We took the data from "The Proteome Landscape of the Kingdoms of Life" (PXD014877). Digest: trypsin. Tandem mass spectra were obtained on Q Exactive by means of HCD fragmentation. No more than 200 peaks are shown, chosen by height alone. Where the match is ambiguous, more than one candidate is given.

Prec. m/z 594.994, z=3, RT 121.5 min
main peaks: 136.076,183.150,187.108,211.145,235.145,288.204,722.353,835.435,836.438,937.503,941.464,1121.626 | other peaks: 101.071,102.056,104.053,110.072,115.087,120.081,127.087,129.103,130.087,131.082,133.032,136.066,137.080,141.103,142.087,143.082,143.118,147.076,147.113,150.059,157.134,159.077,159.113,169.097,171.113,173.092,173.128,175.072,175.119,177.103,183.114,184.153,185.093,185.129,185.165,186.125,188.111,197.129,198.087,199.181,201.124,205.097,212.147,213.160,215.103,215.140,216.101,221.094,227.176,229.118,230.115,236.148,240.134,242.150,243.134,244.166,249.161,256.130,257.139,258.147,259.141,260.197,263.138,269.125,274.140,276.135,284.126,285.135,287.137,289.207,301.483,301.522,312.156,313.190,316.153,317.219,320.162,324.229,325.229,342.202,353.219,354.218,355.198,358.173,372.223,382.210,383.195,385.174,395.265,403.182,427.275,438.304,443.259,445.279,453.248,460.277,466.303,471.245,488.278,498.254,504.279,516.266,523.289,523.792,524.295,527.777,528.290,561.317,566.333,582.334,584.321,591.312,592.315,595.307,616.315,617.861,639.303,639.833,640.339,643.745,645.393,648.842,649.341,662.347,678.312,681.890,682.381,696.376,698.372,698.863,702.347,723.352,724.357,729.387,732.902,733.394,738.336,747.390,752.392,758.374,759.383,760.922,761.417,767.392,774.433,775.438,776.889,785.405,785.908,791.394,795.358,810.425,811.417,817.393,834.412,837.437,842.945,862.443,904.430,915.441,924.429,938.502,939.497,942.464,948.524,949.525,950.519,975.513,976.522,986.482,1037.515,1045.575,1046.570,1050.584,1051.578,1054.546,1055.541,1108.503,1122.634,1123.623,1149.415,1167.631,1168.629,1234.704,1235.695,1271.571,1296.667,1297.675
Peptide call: VYGTGALALYEK[+57.0215]AEIK (prob. 65%); alternatively VYGTGALALYEKAE[+57.0215]IK (prob. 5%); alternatively anything else (prob. 30%)
Too few site-determining ions to place the modification firmly.
Observed mass: 1781.960 Da
Explained peaks for the leading candidate:
m/z 136.076: Y immonium
m/z 235.145: a2
m/z 937.503: y7
m/z 1121.626: y9
m/z 591.312: int. LYEK[+57.0215]
m/z 1050.584: y8
m/z 147.113: y1
m/z 810.425: b15-NH3²⁺
m/z 1122.634: y9 iso1
m/z 287.137: int. GTGA
m/z 1234.704: y10
m/z 263.138: b2
m/z 938.502: y7 iso1
m/z 592.315: int. LYEK[+57.0215] iso1
m/z 260.197: y2
m/z 130.087: y1-NH3
m/z 774.433: y6
m/z 236.148: a2 iso1
m/z 129.103: y1-H2O
m/z 242.150: int. GAL
m/z 102.056: E immonium
m/z 761.417: y14²⁺ iso1
m/z 645.393: y5
m/z 561.317: y9²⁺
m/z 137.080: Y immonium iso1
m/z 760.922: y14²⁺
m/z 681.890: y12²⁺
m/z 617.861: y10²⁺
m/z 320.162: b3
m/z 775.438: y6 iso1
m/z 313.190: int. GALA
m/z 939.497: y7 iso2
m/z 460.277: y4
m/z 230.115: int. TGA
m/z 733.394: b8
m/z 662.347: b7